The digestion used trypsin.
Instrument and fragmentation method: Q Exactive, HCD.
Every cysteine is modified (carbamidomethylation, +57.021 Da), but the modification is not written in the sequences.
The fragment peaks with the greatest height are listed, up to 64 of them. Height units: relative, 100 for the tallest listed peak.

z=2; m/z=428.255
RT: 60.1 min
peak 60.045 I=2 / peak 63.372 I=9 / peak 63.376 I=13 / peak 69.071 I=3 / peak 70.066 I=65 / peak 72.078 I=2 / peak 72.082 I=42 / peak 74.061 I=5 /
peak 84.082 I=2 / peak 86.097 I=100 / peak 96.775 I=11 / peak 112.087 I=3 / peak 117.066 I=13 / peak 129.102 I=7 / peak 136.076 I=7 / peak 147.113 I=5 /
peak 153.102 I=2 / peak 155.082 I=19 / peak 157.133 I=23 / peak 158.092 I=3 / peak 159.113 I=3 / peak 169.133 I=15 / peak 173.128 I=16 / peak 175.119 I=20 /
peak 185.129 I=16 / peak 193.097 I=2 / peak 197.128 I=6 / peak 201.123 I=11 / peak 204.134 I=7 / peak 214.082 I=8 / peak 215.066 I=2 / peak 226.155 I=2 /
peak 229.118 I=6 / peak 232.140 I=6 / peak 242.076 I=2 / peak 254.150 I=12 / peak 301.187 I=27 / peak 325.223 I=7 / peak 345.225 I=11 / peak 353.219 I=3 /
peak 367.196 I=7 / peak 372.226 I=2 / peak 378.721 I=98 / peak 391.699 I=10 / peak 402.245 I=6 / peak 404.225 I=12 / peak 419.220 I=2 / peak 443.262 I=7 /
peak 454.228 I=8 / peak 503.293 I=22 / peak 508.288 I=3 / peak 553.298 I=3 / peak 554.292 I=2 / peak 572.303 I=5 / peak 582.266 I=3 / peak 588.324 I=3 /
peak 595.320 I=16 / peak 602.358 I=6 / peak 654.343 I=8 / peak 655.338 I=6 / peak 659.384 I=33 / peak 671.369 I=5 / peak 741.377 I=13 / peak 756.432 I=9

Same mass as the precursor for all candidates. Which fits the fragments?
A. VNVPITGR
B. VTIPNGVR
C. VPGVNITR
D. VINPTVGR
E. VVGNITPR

C fits best. b and y ions with a match: 4 for A, 4 for B, 9 for C, 4 for D and 3 for E.

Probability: 0.95
Fragment matches:
| m/z | ion |
|---|---|
| 86.097 | imm. L/I |
| 378.721 | y7++ |
| 70.066 | imm. P |
| 72.082 | imm. V |
| 659.384 | y6 |
| 503.293 | y4 |
| 175.119 | y1 |
| 155.082 | PG internal |
| 169.133 | a2 |
| 254.150 | b3 |
| 756.432 | y7 |
| 325.223 | a4 |
| 602.358 | y5 |
| 197.128 | b2 |
| 74.061 | imm. T |
| 158.092 | y1-NH3 |
| 353.219 | b4 |
| 112.087 | imm. R-NH3 |
| 372.226 | y3-NH3 |
| 226.155 | a3 |